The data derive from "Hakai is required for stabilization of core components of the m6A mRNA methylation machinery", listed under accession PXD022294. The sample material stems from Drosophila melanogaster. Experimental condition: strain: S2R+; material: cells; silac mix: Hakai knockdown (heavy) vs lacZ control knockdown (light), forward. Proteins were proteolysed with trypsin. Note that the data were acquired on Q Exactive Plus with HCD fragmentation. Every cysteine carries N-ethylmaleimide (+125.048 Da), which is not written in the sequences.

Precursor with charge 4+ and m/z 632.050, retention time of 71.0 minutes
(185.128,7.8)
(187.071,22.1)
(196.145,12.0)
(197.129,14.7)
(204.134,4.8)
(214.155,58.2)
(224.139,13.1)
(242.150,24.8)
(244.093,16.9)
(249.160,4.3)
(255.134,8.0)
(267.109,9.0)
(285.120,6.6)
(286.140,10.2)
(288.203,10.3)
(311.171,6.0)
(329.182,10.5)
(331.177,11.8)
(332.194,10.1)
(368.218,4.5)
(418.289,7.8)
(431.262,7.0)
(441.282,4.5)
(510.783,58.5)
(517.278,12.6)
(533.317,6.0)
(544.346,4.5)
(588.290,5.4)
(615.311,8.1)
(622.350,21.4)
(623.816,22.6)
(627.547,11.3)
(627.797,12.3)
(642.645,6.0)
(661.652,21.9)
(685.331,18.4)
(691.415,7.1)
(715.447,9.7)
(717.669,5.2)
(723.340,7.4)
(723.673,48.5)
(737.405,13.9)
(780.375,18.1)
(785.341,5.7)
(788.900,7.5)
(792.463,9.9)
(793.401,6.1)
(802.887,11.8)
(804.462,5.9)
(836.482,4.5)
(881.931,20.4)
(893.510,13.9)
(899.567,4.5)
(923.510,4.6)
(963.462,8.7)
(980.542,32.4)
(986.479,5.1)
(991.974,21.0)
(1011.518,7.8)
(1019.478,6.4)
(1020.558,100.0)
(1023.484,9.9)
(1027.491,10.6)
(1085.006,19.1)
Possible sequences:
* GEGIDAGYGEHEWICNK(+8)DK(+8)PR(+10) | 0.99
Elemental formula: C90[13C]18H159N23[15N]8O36S
Theoretical neutral mass: 2524.1651 Da
Explained intensity: 33%
Backbone bonds with an ion: 12 of 20
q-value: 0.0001
Observed mass: 2524.171 Da
Order taken from the database: G1-E2, G9-E10, H11-I14, C15-K17, K19-P20
Marked peaks:
185.128,y1+
418.289,y3+
533.317,y4+
1011.518,y7+
788.900,y11++
881.931,y13++
588.290,y13+++
963.462,y14++
642.645,y14+++
991.974,y15++
661.652,y15+++
1027.491,y16++
685.331,y16+++
1085.006,y17++
723.673,y17+++
780.375,y19+++
187.071,b2+
244.093,b3+
627.547,prec-H2O++++
627.797,prec-NH3++++
286.140,GID internal